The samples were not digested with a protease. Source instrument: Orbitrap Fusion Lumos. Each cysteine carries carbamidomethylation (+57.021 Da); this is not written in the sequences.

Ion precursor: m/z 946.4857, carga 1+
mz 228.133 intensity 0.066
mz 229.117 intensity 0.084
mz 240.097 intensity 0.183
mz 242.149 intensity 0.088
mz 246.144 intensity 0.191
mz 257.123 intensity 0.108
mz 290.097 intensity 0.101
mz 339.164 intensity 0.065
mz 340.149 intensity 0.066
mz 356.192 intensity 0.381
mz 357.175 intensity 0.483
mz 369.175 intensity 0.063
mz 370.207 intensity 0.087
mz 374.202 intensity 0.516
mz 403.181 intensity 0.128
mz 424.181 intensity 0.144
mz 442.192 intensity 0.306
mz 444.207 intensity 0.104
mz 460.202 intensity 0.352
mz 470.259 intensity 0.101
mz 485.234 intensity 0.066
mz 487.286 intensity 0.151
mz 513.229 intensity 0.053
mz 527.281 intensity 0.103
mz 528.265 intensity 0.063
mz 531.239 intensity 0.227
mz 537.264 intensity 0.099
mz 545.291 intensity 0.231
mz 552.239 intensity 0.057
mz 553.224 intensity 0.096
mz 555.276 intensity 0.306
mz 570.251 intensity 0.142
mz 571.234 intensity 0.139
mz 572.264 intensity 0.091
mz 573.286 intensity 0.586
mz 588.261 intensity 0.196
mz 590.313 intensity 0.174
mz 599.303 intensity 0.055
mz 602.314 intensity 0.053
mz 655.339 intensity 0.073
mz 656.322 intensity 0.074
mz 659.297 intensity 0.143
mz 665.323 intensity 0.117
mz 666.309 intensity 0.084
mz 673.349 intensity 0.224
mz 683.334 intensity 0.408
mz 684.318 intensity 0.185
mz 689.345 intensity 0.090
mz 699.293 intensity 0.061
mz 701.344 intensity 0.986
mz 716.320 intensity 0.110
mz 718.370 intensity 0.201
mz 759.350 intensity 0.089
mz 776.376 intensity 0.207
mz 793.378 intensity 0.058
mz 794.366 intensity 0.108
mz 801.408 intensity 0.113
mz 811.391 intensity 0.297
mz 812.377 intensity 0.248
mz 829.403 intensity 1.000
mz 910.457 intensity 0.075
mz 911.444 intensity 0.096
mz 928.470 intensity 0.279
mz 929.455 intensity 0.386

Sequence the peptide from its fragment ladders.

A neutral mass of 945.478 Da follows from the precursor at m/z 946.4857 with charge 1+.

y ladder (C-terminus first), start = water + proton (19.018):
y2 246.144: +227.126 = a gap consistent with A + R, or L/I + N, or Q + V
y3 374.202: +128.058 = Q
y4 487.286: +113.084 = L/I
y5 602.314: +115.028 = D
y6 689.345: +87.031 = S
y7 776.376: +87.031 = S
MH+ exceeds the last y ion by 170.11, corresponding to a gap consistent with A + V, or G + L/I

b-ion ladder, read starting at the N-terminus, from a single proton (1.007):
b 460.202: +459.195 = a gap that this step does not resolve
b 573.286: +113.084 = L/I
b 701.344: +128.058 = Q
b 829.403: +128.059 = Q
Taking water and the last b ion from MH+ leaves 99.07 = V

The steps fix <gap 170.11>SSDLQQV, where a mass stands for residues that they leave open. Each L may be isoleucine.

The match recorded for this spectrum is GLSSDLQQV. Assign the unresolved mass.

- GL: calculated 170.106, observed 170.11
Total: 945.477 Da calculated, 945.478 Da from the precursor.

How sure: confident, 99%
Labelled peaks:
- y2 +QV, 246.144
- y3 +Q, 374.202
- y4 +L, 487.286
- y5 +D, 602.314
- y6 +S, 689.345
- y7 +S, 776.376
- b5, 460.202
- b6 +L, 573.286
- b7 +Q, 701.344
- b8 +Q, 829.403
- y2-H2O, 228.133
- y3-H2O, 356.192
- y4-NH3, 470.259
- y7-NH3, 759.350
- b5-H2O, 442.192
- b6-H2O, 555.276
- b7-H2O, 683.334
- b7-NH3, 684.318
- b8-H2O, 811.391
- b8-NH3, 812.377
- a6, 545.291
- a7, 673.349
- a8, 801.408
- precursor-H2O, 928.470
- precursor-NH3, 929.455
- internal-DL, 229.117
- internal-LQ, 242.149
- internal-QQ, 257.123
- internal-SSD, 290.097
- internal-DLQ, 357.175
- internal-LQQ, 370.207
- internal-LSSD, 403.181
- internal-SDLQ, 444.207
- internal-DLQQ, 485.234